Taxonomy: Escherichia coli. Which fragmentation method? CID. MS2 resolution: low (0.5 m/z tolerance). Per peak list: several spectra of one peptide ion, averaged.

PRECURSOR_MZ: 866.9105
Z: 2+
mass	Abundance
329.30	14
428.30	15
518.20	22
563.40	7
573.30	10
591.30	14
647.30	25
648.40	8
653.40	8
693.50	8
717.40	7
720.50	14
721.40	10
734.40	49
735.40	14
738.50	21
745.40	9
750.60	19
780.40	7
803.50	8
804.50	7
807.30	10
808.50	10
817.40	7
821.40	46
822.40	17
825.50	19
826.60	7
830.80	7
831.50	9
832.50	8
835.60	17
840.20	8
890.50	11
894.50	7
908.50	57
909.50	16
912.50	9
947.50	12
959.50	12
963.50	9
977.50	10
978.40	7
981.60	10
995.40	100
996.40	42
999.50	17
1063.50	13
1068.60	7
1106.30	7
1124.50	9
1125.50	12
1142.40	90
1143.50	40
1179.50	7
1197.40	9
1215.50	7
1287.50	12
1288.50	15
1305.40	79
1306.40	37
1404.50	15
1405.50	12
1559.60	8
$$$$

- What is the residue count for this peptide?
  Peptide length = 15 residues.

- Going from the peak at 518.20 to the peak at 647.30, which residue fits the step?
  Taking the difference yields 129.10, in agreement with glutamate (E), residue mass 129.04.

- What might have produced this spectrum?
  SQLVYFSSSSENTQR
Match probability: 99%

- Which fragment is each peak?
  995.40 = y9, 1142.40 = y10, 1305.40 = y11, 908.50 = y8, 734.40 = y6, 821.40 = y7, 996.40 = y9 iso1, 1143.50 = y10 iso1, 1306.40 = y11 iso1, 647.30 = y5, 518.20 = y4, 738.50 = b6, 750.60 = y13-H2O(2+), 825.50 = b7, 999.50 = b9, 822.40 = y7 iso1, 909.50 = y8 iso1, 428.30 = b4, 1288.50 = y11-NH3, 1404.50 = y12, 735.40 = y6 iso1, 720.50 = b6-H2O, 329.30 = b3, 591.30 = b5, 1287.50 = y11-H2O, 1125.50 = y10-NH3, 1405.50 = y12 iso1, 890.50 = y8-H2O, 981.60 = b9-H2O, 573.30 = b5-H2O, 977.50 = y9-H2O, 808.50 = b7-NH3, 807.30 = b7-H2O, 912.50 = b8, 1124.50 = y10-H2O, 648.40 = y5 iso1, 653.40 = y11(2+), 717.40 = y6-NH3, 826.60 = b7 iso1, 1215.50 = b11, 894.50 = b8-H2O, 563.40 = a5, 1068.60 = b10-H2O

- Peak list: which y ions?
  y4, y5, y6, y7, y8, y9, y10, y11 and y12.

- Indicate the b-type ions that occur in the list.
  b3, b4, b5, b6, b7, b8, b9 and b11.

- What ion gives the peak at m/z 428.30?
  What appears at m/z 428.30 is b4, namely the first 4 residues (SQLV), charge 1+.